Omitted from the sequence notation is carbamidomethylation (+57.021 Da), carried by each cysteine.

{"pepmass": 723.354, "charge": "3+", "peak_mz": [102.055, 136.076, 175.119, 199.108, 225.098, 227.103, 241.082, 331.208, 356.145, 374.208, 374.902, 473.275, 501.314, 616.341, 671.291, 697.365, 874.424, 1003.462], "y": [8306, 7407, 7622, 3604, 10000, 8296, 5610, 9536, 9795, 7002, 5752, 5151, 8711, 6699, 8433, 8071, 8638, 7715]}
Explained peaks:
y1: 175.119
y3: 331.208
y5: 501.314
y6: 616.341
y8: 874.424
y9: 1003.462
b2: 225.098
b6: 697.365
PE-CO internal: 199.108
PE internal: 227.103
PEE internal: 356.145
PLY internal: 374.208
PLYV internal: 473.275
immonium E: 102.055
immonium Y: 136.076
Suggested sequence: SHPLYVPEELEEEDAVGVR - 0.90
Molecular formula: C95H146N24O34
Bonds covered: 8 of 18
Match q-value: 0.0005
Neutral mass: 2167.040 Da
Residues whose order the peaks leave open: S1-H2, P3-V6, P7-L10, A15-V16, G17-V18

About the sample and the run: Source species: Rattus norvegicus. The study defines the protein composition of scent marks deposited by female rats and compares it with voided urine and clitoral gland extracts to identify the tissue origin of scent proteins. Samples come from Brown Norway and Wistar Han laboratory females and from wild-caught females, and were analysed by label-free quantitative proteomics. Proteolysis: trypsin.